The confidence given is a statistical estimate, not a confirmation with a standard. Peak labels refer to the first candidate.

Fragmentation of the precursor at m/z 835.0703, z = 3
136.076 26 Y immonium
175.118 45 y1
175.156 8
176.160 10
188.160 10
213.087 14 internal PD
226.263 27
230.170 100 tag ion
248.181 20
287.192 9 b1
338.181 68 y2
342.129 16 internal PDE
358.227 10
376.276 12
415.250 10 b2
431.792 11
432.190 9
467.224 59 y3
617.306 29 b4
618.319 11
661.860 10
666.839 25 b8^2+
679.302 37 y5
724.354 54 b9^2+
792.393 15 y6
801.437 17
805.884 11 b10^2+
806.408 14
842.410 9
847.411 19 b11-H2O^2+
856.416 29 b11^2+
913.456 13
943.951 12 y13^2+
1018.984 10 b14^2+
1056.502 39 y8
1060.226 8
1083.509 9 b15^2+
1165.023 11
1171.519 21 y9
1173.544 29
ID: (+229.16)-GQSDENK(+229.16)DDYTIPDEYR (confidence 99%)
Elemental formula: C101[13C]8H165N25[15N]2O40
Cleavages seen: 11 of 16
From protein: Matrin-3 (MATR3, P43243)
Precursor neutral mass: 2502.189 Da
Stretches of unproven order: S3-D4, E5-D8, P13-D14

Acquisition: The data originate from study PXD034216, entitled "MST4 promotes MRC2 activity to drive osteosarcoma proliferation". Sample from Homo sapiens. Recorded for this sample: strain: SaOS-2; material: osteosarcoma cells; tmt mix: MST4 overexpression and empty vector control, three replicates each. Protease used: trypsin. MS2 spectra: HCD, acquired on Orbitrap Fusion.